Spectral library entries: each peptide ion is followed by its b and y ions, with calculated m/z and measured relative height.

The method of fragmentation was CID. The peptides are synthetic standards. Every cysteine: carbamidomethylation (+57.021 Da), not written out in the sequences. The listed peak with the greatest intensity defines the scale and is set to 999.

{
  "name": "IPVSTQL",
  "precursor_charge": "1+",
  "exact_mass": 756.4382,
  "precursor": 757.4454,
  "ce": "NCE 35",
  "mz": [644.361, 626.351, 498.292, 448.240, 397.245, 361.208, 310.213, 260.160],
  "intensity": [719, 999, 110, 100, 140, 60, 110, 60],
  "ion": ["y6", "b6", "b5", "y4", "b4", "y3", "b3", "y2"]
}

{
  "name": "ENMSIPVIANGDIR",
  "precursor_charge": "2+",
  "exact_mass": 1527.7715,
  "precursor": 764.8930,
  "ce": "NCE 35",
  "mz": [1154.653, 1069.535, 1067.621, 955.492, 954.537, 884.455, 758.416, 645.331, 575.249, 574.294, 462.165, 460.251, 375.133, 288.203, 244.093],
  "intensity": [30, 10, 20, 999, 899, 30, 30, 80, 250, 40, 20, 30, 10, 30, 10],
  "ion": ["y11", "b10", "y10", "b9", "y9", "b8", "y7", "y6", "b5", "y5", "b4", "y4", "b3", "y2", "b2"]
}

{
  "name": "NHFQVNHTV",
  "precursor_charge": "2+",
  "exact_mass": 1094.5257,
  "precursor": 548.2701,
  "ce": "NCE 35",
  "mz": [877.406, 844.431, 740.347, 697.363, 626.305, 569.304, 527.236, 491.249, 489.731, 470.236, 439.207, 399.178, 356.193, 252.109, 219.134],
  "intensity": [111, 361, 111, 83, 83, 28, 111, 194, 999, 111, 305, 111, 28, 333, 55],
  "ion": ["b7", "y7", "b6", "y6", "b5", "y5", "b4", "y8^2", "b8^2", "y4", "b7^2", "b3", "y3", "b2", "y2"]
}

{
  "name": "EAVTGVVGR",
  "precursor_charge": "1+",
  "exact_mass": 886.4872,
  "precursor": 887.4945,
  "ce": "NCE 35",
  "mz": [758.452, 713.383, 687.415, 656.361, 588.346, 557.293, 487.299, 458.225, 430.277, 401.203, 331.209, 300.155],
  "intensity": [999, 30, 70, 60, 70, 230, 90, 130, 70, 10, 40, 30],
  "ion": ["y8", "b8", "y7", "b7", "y6", "b6", "y5", "b5", "y4", "b4", "y3", "b3"]
}